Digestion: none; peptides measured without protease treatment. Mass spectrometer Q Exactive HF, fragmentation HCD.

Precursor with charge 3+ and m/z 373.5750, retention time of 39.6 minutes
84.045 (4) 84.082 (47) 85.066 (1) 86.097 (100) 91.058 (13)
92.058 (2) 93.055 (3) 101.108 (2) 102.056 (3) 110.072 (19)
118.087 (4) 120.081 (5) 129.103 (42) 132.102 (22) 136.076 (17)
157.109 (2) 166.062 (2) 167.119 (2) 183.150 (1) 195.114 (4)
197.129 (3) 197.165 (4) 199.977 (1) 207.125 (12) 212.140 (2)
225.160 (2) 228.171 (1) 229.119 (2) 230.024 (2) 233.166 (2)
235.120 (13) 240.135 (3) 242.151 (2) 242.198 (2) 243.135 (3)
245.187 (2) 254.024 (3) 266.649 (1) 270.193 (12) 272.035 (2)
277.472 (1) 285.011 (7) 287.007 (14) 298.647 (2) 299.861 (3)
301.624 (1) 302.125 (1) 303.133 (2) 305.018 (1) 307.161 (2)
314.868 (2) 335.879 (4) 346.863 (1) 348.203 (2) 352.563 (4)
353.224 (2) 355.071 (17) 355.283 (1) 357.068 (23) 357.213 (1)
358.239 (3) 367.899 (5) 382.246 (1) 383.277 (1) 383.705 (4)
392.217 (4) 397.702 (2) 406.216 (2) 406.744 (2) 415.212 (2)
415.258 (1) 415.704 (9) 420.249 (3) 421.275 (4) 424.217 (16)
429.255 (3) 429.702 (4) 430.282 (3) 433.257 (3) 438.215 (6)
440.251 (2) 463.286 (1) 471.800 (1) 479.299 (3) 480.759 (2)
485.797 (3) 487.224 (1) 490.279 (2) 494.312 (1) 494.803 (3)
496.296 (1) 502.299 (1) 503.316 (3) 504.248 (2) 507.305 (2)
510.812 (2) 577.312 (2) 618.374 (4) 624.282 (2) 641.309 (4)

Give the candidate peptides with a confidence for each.
RLYGKKIQL (prob. 99%)

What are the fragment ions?
132.102 (y1), 270.193 (b2), 433.257 (b3), 490.279 (b4), 618.374 (b5), 430.282 (b7²⁺), 494.312 (b8²⁺), 242.151 (y2-H2O), 243.135 (y2-NH3), 421.275 (b7-H2O²⁺), 485.797 (b8-NH3²⁺), 242.198 (a2), 367.899 (parent-NH3³⁺), 84.045 (immonium Q-NH3), 84.082 (immonium K-NH3), 86.097 (immonium L/I), 101.108 (immonium K), 136.076 (immonium Y)

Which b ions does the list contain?
b2, b3, b4, b5, b7 and b8.

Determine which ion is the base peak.
Peak at m/z 86.097, assigned immonium L/I: the immonium ion of leucine or isoleucine.

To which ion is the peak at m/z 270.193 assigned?
The signal at m/z 270.193 corresponds to b2, namely the first 2 residues (RL), charge 1+.